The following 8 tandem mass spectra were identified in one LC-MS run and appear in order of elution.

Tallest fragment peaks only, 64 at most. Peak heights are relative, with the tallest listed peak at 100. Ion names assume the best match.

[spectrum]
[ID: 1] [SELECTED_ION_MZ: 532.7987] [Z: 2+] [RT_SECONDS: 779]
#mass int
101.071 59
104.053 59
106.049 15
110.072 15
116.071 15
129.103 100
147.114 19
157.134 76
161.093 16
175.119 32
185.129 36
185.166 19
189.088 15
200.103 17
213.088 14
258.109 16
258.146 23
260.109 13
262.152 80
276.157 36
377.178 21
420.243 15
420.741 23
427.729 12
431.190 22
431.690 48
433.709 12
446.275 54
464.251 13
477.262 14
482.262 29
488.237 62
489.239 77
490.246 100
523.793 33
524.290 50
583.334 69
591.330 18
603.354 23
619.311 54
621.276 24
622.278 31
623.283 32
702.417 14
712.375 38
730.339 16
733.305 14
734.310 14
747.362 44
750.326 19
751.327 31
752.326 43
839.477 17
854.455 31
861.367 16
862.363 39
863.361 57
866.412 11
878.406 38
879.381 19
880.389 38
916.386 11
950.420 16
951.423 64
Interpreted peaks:
175.119: y_1
446.275: y_4
583.334: y_5
712.375: y_6
420.741: y_7++
482.262: b_4
464.251: b_4-H2O
523.793: precursor-H2O++
524.290: precursor-NH3++
101.071: imm. Q
110.072: imm. H
What it could be:
1. [-17.0265]-QLKEHGLTR [99%]
Monoisotopic mass: 1063.5774 Da

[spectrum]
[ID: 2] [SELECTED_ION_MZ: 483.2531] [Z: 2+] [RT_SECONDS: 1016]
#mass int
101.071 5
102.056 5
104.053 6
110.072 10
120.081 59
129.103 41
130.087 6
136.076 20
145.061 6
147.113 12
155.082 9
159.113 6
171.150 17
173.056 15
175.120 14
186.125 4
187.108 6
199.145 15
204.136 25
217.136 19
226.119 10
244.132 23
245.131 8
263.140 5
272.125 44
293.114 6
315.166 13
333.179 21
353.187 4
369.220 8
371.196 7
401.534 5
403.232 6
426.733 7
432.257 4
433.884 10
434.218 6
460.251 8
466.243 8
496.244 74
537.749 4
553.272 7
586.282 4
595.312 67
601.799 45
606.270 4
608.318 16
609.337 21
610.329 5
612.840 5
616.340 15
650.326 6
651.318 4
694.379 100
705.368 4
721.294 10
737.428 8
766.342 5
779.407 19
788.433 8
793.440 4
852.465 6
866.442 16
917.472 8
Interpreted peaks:
147.113: y_1
204.136: y_2
333.179: y_3
496.244: y_4
595.312: y_5
694.379: y_6
173.056: b_2
272.125: b_3
371.196: b_4
129.103: y_1-H2O
130.087: y_1-NH3
186.125: y_2-H2O
187.108: y_2-NH3
315.166: y_3-H2O
353.187: b_4-H2O
145.061: a_2
244.132: a_3
171.150: int. VV-CO
199.145: int. VV
263.140: int. VY
293.114: int. YE
102.056: imm. E
136.076: imm. Y
What it could be:
1. DGVVVYEGK [99%]
Monoisotopic mass: 964.4866 Da
Probably co-isolated: VSYGVGVER, 2+, precursor 483.26. Ions: y_1 175.120, y_3 403.232, y_4 460.251, y_6 616.340, y_7 779.407, y_8 866.442

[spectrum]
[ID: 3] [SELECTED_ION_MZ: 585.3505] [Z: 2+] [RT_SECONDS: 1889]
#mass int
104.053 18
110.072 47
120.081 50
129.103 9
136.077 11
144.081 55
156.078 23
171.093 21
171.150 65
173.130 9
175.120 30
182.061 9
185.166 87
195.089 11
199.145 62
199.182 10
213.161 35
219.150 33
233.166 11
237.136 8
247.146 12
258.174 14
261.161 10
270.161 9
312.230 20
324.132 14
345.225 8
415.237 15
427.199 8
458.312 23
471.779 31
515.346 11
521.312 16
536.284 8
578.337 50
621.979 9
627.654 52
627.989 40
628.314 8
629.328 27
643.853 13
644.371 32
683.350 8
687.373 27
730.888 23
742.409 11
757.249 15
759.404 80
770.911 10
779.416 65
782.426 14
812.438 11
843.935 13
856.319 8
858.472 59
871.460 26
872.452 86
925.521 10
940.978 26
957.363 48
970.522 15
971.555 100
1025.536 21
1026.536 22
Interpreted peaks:
175.120: y_1
345.225: y_3
458.312: y_4
644.371: y_6
759.404: y_7
858.472: y_8
971.555: y_9
199.145: b_2
312.230: b_3
171.150: a_2
What it could be:
1. VVLVDADIGLR [99%]
Monoisotopic mass: 1168.6816 Da

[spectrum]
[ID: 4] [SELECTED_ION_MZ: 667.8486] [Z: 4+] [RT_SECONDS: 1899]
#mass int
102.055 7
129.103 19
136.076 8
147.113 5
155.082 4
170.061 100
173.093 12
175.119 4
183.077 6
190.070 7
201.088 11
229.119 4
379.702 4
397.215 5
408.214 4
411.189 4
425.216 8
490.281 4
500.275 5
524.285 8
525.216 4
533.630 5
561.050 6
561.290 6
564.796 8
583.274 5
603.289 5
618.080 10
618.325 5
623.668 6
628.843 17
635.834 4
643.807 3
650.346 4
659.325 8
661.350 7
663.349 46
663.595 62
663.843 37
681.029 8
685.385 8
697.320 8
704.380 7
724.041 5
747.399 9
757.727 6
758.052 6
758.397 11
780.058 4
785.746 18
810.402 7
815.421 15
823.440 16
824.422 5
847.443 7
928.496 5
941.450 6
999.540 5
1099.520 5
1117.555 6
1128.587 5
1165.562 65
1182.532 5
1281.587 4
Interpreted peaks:
175.119: y_1
425.216: y_3
524.285: y_4
661.350: y_5
758.397: y_6
379.702: y_6++
815.421: y_7
408.214: y_7++
928.496: y_8
999.540: y_9
500.275: y_9++
1128.587: y_10
564.796: y_10++
628.843: y_11++
685.385: y_12++
490.281: y_13+++
623.668: y_16+++
704.380: y_18+++
747.399: y_19+++
785.746: y_20+++
823.440: y_21+++
201.088: b_2
183.077: b_2-H2O
411.189: b_4-H2O
1182.532: b_10-H2O
1281.587: b_11-H2O
102.055: a_1
173.093: a_2
663.349: precursor-H2O++++
663.595: precursor-NH3++++
155.082: int. GP
229.119: int. LD
136.076: imm. Y
663.843: precursor-NH3++++ isotope
What it could be:
1. EALDELERDEVIKEALGPHVYSR [99%]
Monoisotopic mass: 2667.3504 Da

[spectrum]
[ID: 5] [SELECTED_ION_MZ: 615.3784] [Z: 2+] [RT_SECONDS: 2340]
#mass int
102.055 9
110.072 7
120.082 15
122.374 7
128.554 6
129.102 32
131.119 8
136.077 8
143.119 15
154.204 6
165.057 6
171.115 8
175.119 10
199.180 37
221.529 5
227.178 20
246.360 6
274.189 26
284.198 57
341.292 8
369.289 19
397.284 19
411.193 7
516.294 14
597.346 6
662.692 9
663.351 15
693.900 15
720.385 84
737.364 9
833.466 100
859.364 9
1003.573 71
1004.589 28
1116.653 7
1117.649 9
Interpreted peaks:
175.119: y_1
516.294: y_5
663.351: y_6
720.385: y_7
833.466: y_8
1003.573: y_10
1116.653: y_11
227.178: b_2
284.198: b_3
397.284: b_4
199.180: a_2
369.289: a_4
143.119: int. LG-CO
171.115: int. LG
120.082: imm. F
1117.649: y_11 isotope
What it could be:
1. ILGIIGFGQVGR [90%]
Monoisotopic mass: 1228.7292 Da

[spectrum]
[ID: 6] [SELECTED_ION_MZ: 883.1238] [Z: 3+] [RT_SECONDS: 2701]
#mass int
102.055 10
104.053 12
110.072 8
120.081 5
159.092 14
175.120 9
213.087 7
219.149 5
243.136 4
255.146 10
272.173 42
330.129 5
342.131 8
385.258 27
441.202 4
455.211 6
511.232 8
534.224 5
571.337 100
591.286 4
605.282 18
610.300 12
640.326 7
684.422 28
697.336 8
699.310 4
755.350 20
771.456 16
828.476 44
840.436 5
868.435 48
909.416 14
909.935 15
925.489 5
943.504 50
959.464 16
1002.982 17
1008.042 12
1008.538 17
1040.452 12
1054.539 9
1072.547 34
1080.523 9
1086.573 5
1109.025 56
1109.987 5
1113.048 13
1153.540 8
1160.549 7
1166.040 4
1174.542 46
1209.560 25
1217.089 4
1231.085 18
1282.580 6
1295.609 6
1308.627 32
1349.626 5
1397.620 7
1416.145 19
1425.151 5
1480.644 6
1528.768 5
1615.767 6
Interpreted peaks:
175.120: y_1
1008.042: y_18++
330.129: b_3
534.224: b_5
909.935: b_17++
959.464: b_18++
104.053: imm. M
110.072: imm. H
120.081: imm. F
159.092: imm. W
1008.538: y_18++ isotope
What it could be:
1. DDVFGVPVHMSVLHDAVVWQLAGR [90%]
Monoisotopic mass: 2646.3377 Da

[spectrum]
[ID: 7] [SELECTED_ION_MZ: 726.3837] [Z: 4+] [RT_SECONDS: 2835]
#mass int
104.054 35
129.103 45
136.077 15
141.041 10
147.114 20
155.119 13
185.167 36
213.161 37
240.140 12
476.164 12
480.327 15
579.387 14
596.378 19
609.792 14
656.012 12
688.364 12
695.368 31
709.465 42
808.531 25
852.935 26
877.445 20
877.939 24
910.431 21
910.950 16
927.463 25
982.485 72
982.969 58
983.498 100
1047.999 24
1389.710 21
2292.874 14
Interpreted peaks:
147.114: y_1
1389.710: y_12
695.368: y_12++
852.935: y_15++
982.485: y_18++
1047.999: y_19++
596.378: b_6
709.465: b_7
808.531: b_8
129.103: y_1-H2O
579.387: int. PLVGIV
104.054: imm. M
What it could be:
1. TKPLVGIVMGSDSDLPVMKEAVDMLEK [90%]
Monoisotopic mass: 2901.4901 Da

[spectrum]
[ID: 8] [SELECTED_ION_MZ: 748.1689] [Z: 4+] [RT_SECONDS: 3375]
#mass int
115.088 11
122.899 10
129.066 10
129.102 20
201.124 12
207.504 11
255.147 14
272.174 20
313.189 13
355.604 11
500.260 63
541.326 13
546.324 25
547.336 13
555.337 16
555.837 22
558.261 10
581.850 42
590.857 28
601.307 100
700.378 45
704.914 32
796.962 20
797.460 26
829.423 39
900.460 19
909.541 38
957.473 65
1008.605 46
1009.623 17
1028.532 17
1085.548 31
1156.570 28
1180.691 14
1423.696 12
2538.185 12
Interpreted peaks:
272.174: y_2
500.260: y_5
601.307: y_6
700.378: y_7
829.423: y_8
900.460: y_9
957.473: y_10
1028.532: y_11
1085.548: y_12
1156.570: y_13
909.541: b_9
1008.605: b_10
555.337: b_11++
1180.691: b_12
590.857: b_12++
704.914: b_14++
796.962: b_16++
255.147: y_2-NH3
546.324: b_11-H2O++
581.850: b_12-H2O++
129.066: int. AG
201.124: int. VT
313.189: int. AAAV
797.460: b_16++ isotope
What it could be:
1. KVALAESPLVTALDLAAAVAGAGAEVTGGNPR [99%]
Monoisotopic mass: 2988.6244 Da

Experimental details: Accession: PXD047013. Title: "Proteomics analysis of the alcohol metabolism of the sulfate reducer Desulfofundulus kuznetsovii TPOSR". Sample: Desulfofundulus sp. TPOSR. Sample conditions: strain: TPOSR (DSM 110707); genome: GCF_011393055.1; material: cells; treatment: lactate (20 mM) as electron donor; time: mid-exponential phase. Digestion was done with trypsin. Measured on Orbitrap Exploris 480 (HCD).